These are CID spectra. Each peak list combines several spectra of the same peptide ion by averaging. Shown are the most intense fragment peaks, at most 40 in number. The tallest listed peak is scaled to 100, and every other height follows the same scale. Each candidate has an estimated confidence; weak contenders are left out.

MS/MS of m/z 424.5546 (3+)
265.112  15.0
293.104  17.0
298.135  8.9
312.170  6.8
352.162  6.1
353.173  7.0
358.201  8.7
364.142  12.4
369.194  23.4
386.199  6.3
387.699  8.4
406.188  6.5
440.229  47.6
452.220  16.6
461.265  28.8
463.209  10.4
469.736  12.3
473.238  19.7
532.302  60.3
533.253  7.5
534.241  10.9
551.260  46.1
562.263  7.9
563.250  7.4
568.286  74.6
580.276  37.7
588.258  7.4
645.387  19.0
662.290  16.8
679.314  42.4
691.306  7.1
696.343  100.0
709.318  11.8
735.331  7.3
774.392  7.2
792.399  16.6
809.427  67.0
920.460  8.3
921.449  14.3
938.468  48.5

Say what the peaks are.
312.170: y2, 369.194: y3, 440.229: y4, 568.286: y5, 696.343: y6, 809.427: y7, 938.468: y8, 469.736: y8^2, 551.260: y9^2, 463.209: b4, 679.314: y6-NH3, 792.399: y7-NH3, 920.460: y8-H2O, 921.449: y8-NH3, 265.112: internal YE-CO, 293.104: internal YE, 364.142: internal AYE, 406.188: internal YEL, 534.241: internal YELQ

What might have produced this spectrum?
VAYELQQAGHR - 99%

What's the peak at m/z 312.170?
The ion y2 gives the peak at m/z 312.170; it corresponds to the last 2 residues (HR), charge 1+.

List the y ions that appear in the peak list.
y2, y3, y4, y5, y6, y7, y8 and y9.

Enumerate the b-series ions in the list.
b4.

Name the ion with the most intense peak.
The signal at m/z 696.343 is annotated y6: the last 6 residues (QQAGHR), charge 1+.